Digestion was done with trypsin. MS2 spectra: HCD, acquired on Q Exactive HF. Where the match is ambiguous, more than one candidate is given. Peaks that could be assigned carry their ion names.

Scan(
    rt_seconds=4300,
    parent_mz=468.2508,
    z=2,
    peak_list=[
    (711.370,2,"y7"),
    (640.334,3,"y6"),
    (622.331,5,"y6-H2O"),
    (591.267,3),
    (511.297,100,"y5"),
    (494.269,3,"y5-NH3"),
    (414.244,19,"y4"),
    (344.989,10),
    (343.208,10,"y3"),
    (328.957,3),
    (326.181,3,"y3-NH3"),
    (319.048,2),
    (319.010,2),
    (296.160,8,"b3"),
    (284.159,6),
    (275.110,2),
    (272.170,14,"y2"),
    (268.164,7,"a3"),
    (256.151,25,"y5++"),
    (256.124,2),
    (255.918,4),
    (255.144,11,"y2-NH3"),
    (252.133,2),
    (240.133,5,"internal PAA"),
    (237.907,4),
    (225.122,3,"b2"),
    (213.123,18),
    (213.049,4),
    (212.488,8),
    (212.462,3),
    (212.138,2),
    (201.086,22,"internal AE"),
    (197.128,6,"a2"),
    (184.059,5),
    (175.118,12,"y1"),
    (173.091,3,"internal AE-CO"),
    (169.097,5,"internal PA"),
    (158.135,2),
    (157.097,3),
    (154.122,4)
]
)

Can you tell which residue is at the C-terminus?
R, arginine.

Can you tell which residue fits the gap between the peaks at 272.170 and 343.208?
Taking the difference yields 71.038, in agreement with alanine (A), residue mass 71.037.

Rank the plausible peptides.
1. [Gln->pyro-Glu]-QLAEPAAPR (confident)

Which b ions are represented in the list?
b2 and b3.

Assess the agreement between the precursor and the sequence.
m/z (calc) = 468.2509; error = -0.2 ppm.

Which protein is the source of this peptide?
C-terminal processing peptidase (CHLRE_10g420550v5, A0A2K3D954), residues 492 to 500.

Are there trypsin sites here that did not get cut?
No.